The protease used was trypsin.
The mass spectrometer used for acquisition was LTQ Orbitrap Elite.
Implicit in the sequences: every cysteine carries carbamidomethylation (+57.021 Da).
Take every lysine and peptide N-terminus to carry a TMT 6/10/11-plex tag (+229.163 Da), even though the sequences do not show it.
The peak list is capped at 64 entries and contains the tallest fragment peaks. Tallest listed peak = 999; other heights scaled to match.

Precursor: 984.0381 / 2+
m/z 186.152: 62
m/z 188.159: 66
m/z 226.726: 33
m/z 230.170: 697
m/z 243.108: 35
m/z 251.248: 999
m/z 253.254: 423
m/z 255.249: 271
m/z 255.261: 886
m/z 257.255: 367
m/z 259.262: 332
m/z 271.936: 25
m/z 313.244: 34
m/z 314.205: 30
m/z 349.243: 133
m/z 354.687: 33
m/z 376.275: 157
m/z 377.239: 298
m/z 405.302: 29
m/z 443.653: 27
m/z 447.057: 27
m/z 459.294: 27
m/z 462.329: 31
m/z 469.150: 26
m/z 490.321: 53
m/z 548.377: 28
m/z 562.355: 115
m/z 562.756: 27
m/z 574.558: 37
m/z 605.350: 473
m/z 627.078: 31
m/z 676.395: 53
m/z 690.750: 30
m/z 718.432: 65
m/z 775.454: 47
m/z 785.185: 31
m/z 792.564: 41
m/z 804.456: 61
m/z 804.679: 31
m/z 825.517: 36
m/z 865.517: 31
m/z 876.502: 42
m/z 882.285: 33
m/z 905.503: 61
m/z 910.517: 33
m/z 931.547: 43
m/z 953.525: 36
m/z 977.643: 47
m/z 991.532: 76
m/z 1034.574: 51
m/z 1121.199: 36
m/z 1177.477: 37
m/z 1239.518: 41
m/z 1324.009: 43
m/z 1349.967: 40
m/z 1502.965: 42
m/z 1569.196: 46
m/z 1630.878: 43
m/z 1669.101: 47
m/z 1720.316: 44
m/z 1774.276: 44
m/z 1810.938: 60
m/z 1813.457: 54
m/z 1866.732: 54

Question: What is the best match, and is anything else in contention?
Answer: FIDLGESATGANWK (99%)

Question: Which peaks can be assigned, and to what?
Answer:
230.170	tag ion
243.108	int. GAN
349.243	a1
376.275	y1
377.239	b1
462.329	a2
490.321	b2
562.355	y2
605.350	b3
676.395	y3
718.432	b4
775.454	b5
804.456	y5
905.503	y6
991.532	b7

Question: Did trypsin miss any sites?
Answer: None.